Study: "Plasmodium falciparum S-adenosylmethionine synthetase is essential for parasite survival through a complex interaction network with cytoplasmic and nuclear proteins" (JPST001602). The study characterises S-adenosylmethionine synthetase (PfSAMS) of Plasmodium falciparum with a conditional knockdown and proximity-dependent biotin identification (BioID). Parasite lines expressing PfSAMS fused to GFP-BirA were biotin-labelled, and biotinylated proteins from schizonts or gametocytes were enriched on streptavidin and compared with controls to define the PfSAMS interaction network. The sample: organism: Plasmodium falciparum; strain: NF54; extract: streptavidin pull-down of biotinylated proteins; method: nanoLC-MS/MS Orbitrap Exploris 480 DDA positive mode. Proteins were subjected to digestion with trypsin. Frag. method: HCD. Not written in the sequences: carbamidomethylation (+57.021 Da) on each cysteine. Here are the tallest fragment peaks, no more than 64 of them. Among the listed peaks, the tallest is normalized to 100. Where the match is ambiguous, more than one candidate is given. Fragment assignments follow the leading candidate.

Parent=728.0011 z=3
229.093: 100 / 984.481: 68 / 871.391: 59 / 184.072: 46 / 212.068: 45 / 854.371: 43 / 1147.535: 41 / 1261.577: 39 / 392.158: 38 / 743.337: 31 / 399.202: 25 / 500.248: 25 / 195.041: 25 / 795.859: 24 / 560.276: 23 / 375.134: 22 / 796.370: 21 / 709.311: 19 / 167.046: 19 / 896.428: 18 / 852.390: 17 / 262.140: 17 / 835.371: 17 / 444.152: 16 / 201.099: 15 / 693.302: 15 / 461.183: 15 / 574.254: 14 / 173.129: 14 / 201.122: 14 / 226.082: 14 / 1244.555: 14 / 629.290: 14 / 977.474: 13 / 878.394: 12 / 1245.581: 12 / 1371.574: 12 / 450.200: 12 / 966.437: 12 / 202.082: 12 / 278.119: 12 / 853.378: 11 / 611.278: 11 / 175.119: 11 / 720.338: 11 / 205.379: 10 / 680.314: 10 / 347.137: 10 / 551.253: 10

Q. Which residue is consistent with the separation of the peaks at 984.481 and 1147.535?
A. The gap equals 163.054 and corresponds to tyrosine (Y), which has a residue mass of 163.063.

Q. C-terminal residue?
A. K (lysine).

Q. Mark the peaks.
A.
173.129  internal SI-CO
184.072  internal SN-H2O
201.099  a2
201.122  internal SI
202.082  internal SN
212.068  b2-NH3
229.093  b2
262.140  y2
375.134  b3-NH3
392.158  b3
399.202  y3
461.183  b4-H2O
500.248  y4
574.254  b5-H2O
611.278  y5-H2O
629.290  y5
743.337  y6
795.859  y13++
852.390  y14++
853.378  y7-H2O
854.371  y7-NH3
871.391  y7
984.481  y8
1147.535  y9
1244.555  y10-NH3
1261.577  y10

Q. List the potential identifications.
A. NNYSISNQNYIQNETHDK (99%)

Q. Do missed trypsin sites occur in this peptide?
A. No missed sites.

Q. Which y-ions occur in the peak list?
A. y2, y3, y4, y5, y6, y7, y8, y9, y10, y13 and y14.